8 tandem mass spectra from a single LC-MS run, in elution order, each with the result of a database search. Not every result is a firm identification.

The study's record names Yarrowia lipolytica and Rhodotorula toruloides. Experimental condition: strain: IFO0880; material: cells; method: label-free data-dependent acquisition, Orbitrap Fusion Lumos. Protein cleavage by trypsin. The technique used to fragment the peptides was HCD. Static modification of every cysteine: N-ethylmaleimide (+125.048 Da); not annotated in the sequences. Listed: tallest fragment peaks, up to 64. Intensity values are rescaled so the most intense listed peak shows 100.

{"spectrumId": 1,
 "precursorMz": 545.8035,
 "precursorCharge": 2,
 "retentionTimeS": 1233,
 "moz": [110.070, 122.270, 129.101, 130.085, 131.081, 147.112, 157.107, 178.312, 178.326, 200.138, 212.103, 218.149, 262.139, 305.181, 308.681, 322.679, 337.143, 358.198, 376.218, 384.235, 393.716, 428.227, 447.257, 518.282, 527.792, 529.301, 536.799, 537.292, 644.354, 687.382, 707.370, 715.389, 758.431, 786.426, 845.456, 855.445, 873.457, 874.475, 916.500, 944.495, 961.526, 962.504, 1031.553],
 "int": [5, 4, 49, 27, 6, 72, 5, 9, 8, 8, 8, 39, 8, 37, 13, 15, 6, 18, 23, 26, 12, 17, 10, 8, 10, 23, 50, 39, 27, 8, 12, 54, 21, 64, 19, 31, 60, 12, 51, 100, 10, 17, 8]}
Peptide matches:
  RLNPYAASAK (prob. 0.99)
Explained peaks:
944.50	b(9)+
147.11	y(1)+
786.43	b(7)+
873.46	b(8)+
715.39	b(6)+
916.50	a(9)+
536.80	p-H2O++
129.10	y(1)-H2O+
218.15	y(2)+
537.29	p-NH3++
305.18	y(3)+
855.45	b(8)-H2O+
644.35	b(5)+
130.09	y(1)-NH3+
384.24	b(3)+
376.22	y(4)+
758.43	a(7)+
845.46	a(8)+
358.20	b(6)++
428.23	b(8)-H2O++
322.68	b(5)++
707.37	y(7)+
393.72	b(7)++
447.26	y(5)+
200.14	y(2)-H2O+
212.10	internal NP

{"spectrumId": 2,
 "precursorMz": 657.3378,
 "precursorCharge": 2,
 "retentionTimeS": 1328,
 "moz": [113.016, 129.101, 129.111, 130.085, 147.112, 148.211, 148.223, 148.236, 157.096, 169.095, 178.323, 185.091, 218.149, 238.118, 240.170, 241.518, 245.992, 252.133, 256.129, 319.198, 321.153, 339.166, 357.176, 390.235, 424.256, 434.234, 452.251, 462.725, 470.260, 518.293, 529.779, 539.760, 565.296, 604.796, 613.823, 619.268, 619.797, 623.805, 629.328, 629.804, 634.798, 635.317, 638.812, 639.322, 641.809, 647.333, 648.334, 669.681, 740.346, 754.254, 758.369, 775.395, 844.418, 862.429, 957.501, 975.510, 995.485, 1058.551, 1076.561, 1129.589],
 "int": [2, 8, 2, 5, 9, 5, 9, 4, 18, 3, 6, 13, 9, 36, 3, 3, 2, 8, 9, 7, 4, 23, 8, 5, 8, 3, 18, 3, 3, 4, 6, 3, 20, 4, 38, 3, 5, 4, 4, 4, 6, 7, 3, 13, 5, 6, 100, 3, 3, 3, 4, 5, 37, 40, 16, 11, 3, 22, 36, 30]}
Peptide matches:
  SPATIS[Dehydrated]QEQATAK (prob. 0.80)
  SPAT[Dehydrated]ISQEQATAK (prob. 0.10)
The doubt is over which residue is modified.
Explained peaks (best match):
648.33	p-H2O++
613.82	y(12)++
844.42	y(8)+
238.12	b(3)-H2O+
1129.59	y(11)+
339.17	b(4)-H2O+
1058.55	y(10)+
565.30	y(11)++
452.25	b(5)-H2O+
157.10	a(2)+
957.50	y(9)+
185.09	b(2)+
218.15	y(2)+
147.11	y(1)+
256.13	b(3)+
129.10	y(1)-H2O+
357.18	b(4)+
319.20	y(3)+
529.78	y(10)++
647.33	y(6)+
775.40	y(7)+
390.24	y(4)+
130.09	y(1)-NH3+
758.37	y(7)-NH3+
629.33	y(6)-H2O+
518.29	y(5)+
995.49	b(10)+
169.10	internal PA
470.26	b(5)+

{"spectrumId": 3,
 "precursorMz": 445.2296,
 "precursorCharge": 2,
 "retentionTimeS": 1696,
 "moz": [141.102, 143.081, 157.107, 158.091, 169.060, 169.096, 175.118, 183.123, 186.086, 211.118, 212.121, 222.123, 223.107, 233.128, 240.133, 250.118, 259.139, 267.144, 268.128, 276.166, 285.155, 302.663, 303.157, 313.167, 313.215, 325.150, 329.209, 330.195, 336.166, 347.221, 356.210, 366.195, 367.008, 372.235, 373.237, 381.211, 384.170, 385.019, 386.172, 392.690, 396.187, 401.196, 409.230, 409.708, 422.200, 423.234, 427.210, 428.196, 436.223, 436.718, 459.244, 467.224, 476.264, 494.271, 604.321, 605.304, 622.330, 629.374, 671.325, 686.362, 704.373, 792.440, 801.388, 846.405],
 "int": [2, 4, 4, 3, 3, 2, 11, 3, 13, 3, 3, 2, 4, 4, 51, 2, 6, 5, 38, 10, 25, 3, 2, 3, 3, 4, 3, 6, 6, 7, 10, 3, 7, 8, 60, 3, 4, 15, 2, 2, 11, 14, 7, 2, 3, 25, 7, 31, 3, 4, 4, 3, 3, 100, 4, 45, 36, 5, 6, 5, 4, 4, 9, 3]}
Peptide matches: not identified

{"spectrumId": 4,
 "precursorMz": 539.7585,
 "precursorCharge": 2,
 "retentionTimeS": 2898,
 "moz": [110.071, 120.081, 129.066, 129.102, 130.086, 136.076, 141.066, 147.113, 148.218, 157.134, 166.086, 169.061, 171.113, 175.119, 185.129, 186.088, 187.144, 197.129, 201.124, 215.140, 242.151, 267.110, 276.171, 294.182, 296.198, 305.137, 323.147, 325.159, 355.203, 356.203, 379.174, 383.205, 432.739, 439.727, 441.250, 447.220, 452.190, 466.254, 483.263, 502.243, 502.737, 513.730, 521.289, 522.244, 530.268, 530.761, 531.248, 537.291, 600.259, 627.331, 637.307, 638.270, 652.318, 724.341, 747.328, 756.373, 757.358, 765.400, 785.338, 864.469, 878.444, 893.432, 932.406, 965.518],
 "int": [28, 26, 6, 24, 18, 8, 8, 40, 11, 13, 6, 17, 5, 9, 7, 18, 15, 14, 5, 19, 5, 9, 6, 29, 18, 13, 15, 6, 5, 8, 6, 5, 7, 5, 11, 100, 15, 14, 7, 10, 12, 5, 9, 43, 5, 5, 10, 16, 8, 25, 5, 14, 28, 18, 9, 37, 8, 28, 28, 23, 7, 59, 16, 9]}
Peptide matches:
  GQHEWFFK (prob. 0.99)
Explained peaks:
447.22	y(6)++
893.43	y(6)+
147.11	y(1)+
756.37	y(5)+
294.18	y(2)+
785.34	b(6)+
110.07	immonium H
120.08	immonium F
627.33	y(4)+
129.10	y(1)-H2O+
130.09	y(1)-NH3+
186.09	b(2)+
169.06	b(2)-NH3+
932.41	b(7)+
323.15	b(3)+
452.19	b(4)+
638.27	b(5)+
305.14	b(3)-H2O+
502.74	y(7)-NH3++
441.25	y(3)+
531.25	p-NH3++
502.24	y(7)-H2O++
267.11	internal HE
600.26	internal HEWF
276.17	y(2)-H2O+

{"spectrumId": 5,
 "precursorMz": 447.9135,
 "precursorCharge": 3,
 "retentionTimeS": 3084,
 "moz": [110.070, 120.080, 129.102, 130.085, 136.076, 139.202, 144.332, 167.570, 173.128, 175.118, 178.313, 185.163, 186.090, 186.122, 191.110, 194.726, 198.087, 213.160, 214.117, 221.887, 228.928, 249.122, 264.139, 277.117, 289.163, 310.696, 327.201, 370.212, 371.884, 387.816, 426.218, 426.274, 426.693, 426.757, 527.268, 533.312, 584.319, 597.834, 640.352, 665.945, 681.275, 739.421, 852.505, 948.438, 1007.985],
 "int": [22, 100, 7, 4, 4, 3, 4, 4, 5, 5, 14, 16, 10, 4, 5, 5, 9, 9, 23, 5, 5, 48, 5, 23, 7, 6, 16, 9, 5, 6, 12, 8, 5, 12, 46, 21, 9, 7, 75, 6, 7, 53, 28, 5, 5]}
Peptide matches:
  FEGGVLVITHNR (prob. 0.99)
Explained peaks:
120.08	immonium F
640.35	y(5)+
739.42	y(6)+
249.12	a(2)+
527.27	y(4)+
852.51	y(7)+
277.12	b(2)+
214.12	internal GGV
110.07	immonium H
533.31	y(10)++
185.16	internal VL-CO
327.20	internal GGVL
426.22	y(3)+
426.76	y(7)++
370.21	y(6)++
213.16	internal VL
584.32	b(11)++
597.83	y(11)++
289.16	y(2)+
264.14	y(4)++
175.12	y(1)+

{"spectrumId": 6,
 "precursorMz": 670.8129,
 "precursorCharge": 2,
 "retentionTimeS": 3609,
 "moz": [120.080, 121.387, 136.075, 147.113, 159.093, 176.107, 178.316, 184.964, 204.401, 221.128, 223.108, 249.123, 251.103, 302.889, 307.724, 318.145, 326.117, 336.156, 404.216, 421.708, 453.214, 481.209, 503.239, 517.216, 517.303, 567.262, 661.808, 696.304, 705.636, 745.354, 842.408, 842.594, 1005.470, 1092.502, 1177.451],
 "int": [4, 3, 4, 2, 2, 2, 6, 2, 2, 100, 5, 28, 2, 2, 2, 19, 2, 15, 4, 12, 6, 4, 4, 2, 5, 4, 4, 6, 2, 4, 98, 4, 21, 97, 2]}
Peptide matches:
  TFSYPCLQEK (prob. 0.99)
Explained peaks:
221.13	a(2)+
842.41	y(6)+
1092.50	y(8)+
249.12	b(2)+
1005.47	y(7)+
318.15	b(3)-H2O+
336.16	b(3)+
421.71	y(6)++
696.30	internal PCLQE
223.11	internal SY-CO
517.30	y(4)+
661.81	p-H2O++
503.24	y(7)++
404.22	y(3)+
120.08	immonium F
136.08	immonium Y
567.26	internal PCLQ
745.35	y(5)+
481.21	b(4)-H2O+
147.11	y(1)+
326.12	internal PC
251.10	internal SY

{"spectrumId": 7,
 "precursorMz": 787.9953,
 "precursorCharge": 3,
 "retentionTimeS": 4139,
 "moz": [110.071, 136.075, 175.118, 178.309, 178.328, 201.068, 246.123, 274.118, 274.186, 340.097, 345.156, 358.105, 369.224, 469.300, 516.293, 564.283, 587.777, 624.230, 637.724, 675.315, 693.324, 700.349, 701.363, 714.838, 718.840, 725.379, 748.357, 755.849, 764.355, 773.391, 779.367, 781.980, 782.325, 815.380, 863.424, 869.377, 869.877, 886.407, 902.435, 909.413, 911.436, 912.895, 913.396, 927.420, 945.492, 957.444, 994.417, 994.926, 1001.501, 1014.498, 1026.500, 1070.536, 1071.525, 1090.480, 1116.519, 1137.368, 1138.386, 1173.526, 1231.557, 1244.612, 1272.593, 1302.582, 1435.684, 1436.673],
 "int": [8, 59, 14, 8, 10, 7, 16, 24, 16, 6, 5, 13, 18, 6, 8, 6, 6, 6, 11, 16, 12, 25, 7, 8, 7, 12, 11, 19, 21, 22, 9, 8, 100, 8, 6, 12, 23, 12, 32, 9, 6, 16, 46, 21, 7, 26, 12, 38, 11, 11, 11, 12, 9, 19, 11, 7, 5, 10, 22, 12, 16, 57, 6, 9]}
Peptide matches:
  QCYSCGGM[Oxidation]GHLAADCPSIR as its M+2 isotope (prob. 0.65)
  QCYSCGGMGH[Oxidation]LAADCPSIR as its M+2 isotope (prob. 0.20)
  anything else (prob. 0.15)
The doubt is over which residue is modified.
Explained peaks (best match):
136.08	immonium Y
957.44	y(8)+
700.35	y(5)+
175.12	y(1)+
869.38	y(7)-NH3+
886.41	y(7)+
1070.54	y(9)+
815.38	y(6)+
110.07	immonium H
340.10	b(2)-NH3+

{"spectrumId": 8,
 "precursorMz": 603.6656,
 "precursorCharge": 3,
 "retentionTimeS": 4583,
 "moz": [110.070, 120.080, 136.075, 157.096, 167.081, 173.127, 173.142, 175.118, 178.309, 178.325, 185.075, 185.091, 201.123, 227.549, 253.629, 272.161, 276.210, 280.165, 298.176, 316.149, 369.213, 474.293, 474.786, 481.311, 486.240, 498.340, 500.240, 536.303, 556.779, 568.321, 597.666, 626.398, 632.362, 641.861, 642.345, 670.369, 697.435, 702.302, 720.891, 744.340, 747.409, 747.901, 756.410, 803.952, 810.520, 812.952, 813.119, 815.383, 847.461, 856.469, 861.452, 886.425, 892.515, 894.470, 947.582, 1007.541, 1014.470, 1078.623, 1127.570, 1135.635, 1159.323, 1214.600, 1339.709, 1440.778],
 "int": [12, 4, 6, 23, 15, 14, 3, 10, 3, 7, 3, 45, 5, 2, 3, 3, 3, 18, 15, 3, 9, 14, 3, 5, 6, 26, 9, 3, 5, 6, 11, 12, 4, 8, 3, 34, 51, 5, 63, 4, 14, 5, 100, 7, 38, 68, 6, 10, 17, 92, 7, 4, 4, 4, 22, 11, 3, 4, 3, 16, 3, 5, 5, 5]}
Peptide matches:
  PSIATGFGMHLAQPLLR (prob. 0.99)
Explained peaks:
756.41	y(14)++
856.47	y(16)++
812.95	y(15)++
720.89	y(13)++
697.44	y(6)+
185.09	b(2)+
810.52	y(7)+
670.37	y(12)++
498.34	y(4)+
157.10	a(2)+
947.58	y(8)+
280.17	b(3)-H2O+
847.46	y(16)-H2O++
1135.64	y(10)+
298.18	b(3)+
167.08	b(2)-H2O+
474.29	y(8)++
173.13	internal SI-CO
747.41	y(14)-H2O++
110.07	immonium H
626.40	y(5)+
597.67	p-H2O+++
175.12	y(1)+
369.21	b(4)+
500.24	b(10)++
641.86	y(11)++
803.95	y(15)-H2O++
568.32	y(10)++
1440.78	y(13)+
201.12	internal SI
556.78	b(11)++
481.31	y(4)-NH3+
747.90	y(14)-NH3++
120.08	immonium F
1078.62	y(9)+
272.16	internal SIA